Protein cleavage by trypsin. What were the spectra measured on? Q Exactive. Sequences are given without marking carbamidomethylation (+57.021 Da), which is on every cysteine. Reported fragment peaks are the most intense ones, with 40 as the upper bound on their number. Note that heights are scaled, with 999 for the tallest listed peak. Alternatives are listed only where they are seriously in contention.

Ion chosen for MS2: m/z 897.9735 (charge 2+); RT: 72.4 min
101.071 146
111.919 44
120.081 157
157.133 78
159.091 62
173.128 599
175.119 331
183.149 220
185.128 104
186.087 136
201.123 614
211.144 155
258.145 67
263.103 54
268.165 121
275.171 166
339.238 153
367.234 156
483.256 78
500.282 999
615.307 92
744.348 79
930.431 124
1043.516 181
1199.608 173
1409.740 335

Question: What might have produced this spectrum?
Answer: SLGQPLGVLWEDPLDR [secure]

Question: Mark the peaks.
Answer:
y4+	500.282
b2+	201.123
a2+	173.128
y12+	1409.740
y1+	175.119
internal PL-CO	183.149
y8+	1043.516
y10+	1199.608
internal PLGV	367.234
internal PL	211.144
imm(Q)	101.071
internal GQ	186.087
y7+	930.431
internal PLG	268.165
y5+	615.307
y6+	744.348
b5+	483.256
b3+	258.145
imm(W)	159.091

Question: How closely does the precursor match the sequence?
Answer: Taking 897.9729 as the calculated m/z, the error equals +0.7 ppm.

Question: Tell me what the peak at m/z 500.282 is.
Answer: The peak at m/z 500.282 belongs to y4+, i.e. the last 4 residues (PLDR), charge 1+.